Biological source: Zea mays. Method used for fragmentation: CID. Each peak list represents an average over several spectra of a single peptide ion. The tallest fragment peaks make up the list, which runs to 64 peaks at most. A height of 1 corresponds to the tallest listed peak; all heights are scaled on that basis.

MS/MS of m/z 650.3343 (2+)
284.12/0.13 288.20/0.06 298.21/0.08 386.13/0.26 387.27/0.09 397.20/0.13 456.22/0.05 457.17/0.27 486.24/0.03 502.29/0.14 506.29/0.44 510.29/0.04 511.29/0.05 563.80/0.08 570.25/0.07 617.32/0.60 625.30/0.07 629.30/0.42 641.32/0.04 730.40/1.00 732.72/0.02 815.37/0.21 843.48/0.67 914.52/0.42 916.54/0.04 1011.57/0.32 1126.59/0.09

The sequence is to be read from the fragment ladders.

The 2+ precursor ion, m/z 650.3343, has neutral mass 1298.654 Da.

y series read C-terminus first; origin at water plus a proton (19.018):
y2 288.20: +269.18 = a mass that would fit L/I + R
y3 387.27: +99.07 = V
y4 502.29: +115.02 = D
y5 617.32: +115.03 = D
y6 730.40: +113.08 = L/I
y7 843.48: +113.08 = L/I
y8 914.52: +71.04 = A
y9 1011.57: +97.05 = P
y10 1126.59: +115.02 = D
Gap between the last y ion and the whole peptide (MH+): 173.07 = M with the terminal +42.01

b series | from N-terminus | start H+ (1.007):
b(n) 386.13: +385.12 = residues not identified by this step
b(n) 457.17: +71.04 = A
b(n) 570.25: +113.08 = L/I

The steps fix [Acetyl]-MDPALLDDV{269.18}, where a mass stands for residues that they leave open. Leu and Ile weigh the same, so both are written L.

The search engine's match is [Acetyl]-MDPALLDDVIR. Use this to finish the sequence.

IR accounts for the 269.18 gap (calc. 269.185).
Peptide mass: 1298.654 Da (calculated).

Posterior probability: 99%
Marked peaks:
y6	730.40
y7	843.48
y5	617.32
y9²⁺	506.29
y8	914.52
y9	1011.57
b4	457.17
b3	386.13
y4	502.29
internal-DPAL	397.20
internal-DPA	284.12
y3	387.27
y10	1126.59
internal-ALL	298.21
y10²⁺	563.80
b5	570.25
internal-PALLDD	625.30
y2	288.20
p-H2O²⁺	641.32
internal-PALLD	510.29